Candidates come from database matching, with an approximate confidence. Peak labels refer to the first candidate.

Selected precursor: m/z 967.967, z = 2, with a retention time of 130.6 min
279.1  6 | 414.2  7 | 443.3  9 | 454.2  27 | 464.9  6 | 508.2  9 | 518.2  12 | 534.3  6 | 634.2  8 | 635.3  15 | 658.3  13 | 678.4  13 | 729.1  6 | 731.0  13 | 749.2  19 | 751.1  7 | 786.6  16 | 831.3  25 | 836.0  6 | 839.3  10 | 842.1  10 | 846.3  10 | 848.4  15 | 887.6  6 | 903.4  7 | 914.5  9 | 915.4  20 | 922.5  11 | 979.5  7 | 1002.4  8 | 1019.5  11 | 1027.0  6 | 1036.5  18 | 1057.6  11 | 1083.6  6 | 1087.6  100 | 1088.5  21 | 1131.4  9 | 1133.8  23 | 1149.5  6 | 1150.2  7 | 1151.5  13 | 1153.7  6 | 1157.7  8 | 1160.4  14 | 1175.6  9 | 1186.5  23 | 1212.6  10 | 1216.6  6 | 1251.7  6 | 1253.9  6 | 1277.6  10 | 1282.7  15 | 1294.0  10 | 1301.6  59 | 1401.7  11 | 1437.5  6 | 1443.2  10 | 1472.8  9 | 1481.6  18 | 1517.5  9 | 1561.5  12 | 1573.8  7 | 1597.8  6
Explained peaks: 454.2 (y4) | 786.6 (y8) | 915.4 (y9 +E) | 1087.6 (y11 +GD) | 1186.5 (y12 +V) | 1301.6 (y13 +N(deam)) | 634.2 (b6) | 749.2 (b7 +N(deam)) | 848.4 (b8 +V) | 1149.5 (b11 +GDE) | 1481.6 (b15) | 508.2 (y5-NH3) | 518.2 (b5-NH3) | 831.3 (b8-NH3) | 1002.4 (b10-H2O) | 1131.4 (b11-H2O) | 1561.5 (b16-NH3) | 1088.5 (y11 isotope)
Best candidate: YGQDAVN(deam)VGDEGGFAPPIK (fair) / YGQ(deam)DAVNVGDEGGFAPPIK (speculative)

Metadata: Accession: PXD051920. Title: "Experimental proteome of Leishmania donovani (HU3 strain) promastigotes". The material is from Leishmania donovani. Conditions of this sample: strain: HU3; material: promastigote cells; time: mid-logarithmic growth phase; medium: RPMI with 10% fetal bovine serum and hemin. Protease for the digest: trypsin. The spectra were recorded on LTQ Orbitrap Velos. MS2 resolution: low (0.5 m/z tolerance).